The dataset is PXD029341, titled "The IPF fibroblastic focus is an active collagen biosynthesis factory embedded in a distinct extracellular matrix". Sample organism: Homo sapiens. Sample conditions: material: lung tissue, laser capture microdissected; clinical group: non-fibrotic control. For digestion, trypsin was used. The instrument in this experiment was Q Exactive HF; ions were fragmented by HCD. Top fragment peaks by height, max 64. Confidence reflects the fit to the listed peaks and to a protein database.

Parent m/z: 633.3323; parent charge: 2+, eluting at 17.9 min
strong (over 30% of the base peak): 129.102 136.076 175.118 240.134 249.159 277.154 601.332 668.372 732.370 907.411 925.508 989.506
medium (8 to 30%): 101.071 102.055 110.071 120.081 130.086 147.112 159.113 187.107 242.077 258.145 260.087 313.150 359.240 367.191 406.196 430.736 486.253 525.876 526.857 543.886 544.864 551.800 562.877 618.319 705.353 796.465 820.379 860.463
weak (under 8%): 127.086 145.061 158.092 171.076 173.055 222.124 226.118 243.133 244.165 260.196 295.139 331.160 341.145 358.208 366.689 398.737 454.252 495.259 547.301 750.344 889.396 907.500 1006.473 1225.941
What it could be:
1. YLEKPM(ox)EIAR | firm, 99%
Error: +1.2 ppm
Matched intensity: 55%
Source protein: Signal transducer and activator of transcription 3 (STAT3, P40763)
Location: 94-103
Observed mass: 1264.650 Da
Assigned peaks: 175.118 = y1, 359.240 = y3, 732.370 = y6, 366.689 = y6++, 860.463 = y7, 430.736 = y7++, 989.506 = y8, 495.259 = y8++, 551.800 = y9++, 277.154 = b2, 406.196 = b3, 158.092 = y1-NH3, 668.372 = y6-CH4SO, 796.465 = y7-CH4SO, 398.737 = y7-CH4SO++, 925.508 = y8-CH4SO, 486.253 = y8-H2O++, 249.159 = a2, 601.332 = parent-CH4SO++, 240.134 = internal EK-H2O, 243.133 = internal LE, 258.145 = internal EK, 102.055 = E immonium, 136.076 = Y immonium